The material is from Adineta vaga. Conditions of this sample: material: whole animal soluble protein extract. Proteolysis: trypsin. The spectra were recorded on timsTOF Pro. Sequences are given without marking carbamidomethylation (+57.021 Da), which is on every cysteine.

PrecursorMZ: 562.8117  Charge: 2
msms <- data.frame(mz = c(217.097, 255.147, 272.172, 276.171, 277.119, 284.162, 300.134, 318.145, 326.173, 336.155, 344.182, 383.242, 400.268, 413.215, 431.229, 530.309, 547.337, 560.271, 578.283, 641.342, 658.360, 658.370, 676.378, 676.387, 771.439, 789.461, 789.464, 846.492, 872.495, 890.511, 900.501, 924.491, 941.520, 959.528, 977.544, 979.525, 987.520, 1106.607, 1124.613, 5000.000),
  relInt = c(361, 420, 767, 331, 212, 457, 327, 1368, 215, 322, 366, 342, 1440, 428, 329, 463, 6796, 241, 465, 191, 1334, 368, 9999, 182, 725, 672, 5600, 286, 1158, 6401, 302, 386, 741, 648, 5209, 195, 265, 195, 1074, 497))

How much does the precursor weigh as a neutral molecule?
1123.609 Da = 2 × (m/z − 1.00728).

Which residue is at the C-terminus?
R (arginine).

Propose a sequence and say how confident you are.
FSTLEFKPR (secure, 99%)

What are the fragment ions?
y2 (272.172), y3 (400.268), y4 (547.337), y5 (676.378), y6 (789.461), y7 (890.511), y8 (977.544), b3 (336.155), b5 (578.283), y2-NH3 (255.147), y3-NH3 (383.242), y4-NH3 (530.309), y5-H2O (658.370), y7-H2O (872.495), y8-H2O (959.528), b2-H2O (217.097), b3-H2O (318.145), b4-H2O (431.229), b5-H2O (560.271), precursor (1124.613), internal FK (276.171), internal EF (277.119), internal TLE-H2O (326.173), internal TLE (344.182)